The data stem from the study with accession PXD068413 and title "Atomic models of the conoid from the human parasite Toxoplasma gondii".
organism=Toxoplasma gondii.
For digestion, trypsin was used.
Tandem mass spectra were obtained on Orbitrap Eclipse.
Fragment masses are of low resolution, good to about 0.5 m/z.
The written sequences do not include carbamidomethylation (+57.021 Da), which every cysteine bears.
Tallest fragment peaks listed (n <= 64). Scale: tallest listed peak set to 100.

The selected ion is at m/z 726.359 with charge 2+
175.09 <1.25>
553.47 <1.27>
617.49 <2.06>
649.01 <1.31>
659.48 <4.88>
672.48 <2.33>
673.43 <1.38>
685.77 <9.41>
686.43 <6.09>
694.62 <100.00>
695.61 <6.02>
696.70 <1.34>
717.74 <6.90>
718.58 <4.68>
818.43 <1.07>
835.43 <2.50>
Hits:
- RSM(ox)LLPCSAGTSR (low)
Fragment annotation: 175.09 (y1); 617.49 (b5); 686.43 (a6); 835.43 (y8)